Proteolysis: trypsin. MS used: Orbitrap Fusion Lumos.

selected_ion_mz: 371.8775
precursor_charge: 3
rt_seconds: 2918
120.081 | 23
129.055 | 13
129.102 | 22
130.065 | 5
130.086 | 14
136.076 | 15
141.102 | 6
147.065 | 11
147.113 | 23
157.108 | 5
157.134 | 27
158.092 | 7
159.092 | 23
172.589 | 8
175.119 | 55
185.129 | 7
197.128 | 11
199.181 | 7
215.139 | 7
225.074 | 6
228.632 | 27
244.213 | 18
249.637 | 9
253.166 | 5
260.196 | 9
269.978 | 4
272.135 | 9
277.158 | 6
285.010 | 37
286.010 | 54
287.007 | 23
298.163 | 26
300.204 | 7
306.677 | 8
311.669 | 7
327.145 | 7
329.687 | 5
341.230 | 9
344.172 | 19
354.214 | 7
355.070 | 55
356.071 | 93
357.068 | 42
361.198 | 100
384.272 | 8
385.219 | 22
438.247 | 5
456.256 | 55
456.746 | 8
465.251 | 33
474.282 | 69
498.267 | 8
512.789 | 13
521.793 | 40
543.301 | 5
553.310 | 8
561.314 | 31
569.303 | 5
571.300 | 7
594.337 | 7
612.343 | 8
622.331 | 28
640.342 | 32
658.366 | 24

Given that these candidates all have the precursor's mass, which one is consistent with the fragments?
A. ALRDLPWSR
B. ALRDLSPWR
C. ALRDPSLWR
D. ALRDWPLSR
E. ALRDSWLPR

Answer: C (ALRDPSLWR).

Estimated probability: 0.99
Explained peaks: 175.119 y1+ | 361.198 y2+ | 474.282 y3+ | 561.314 y4+ | 658.366 y5+ | 329.687 y5++ | 465.251 y7++ | 521.793 y8++ | 185.129 b2+ | 341.230 b3+ | 456.256 b4+ | 228.632 b4++ | 553.310 b5+ | 277.158 b5++ | 640.342 b6+ | 157.108 y1-H2O+ | 158.092 y1-NH3+ | 344.172 y2-NH3+ | 172.589 y2-NH3++ | 543.301 y4-H2O+ | 512.789 y8-H2O++ | 438.247 b4-H2O+ | 622.331 b6-H2O+ | 311.669 b6-H2O++ | 157.134 a2+ | 612.343 a6+ | 272.135 internal-RD | 385.219 internal-LRD | 159.092 imm. W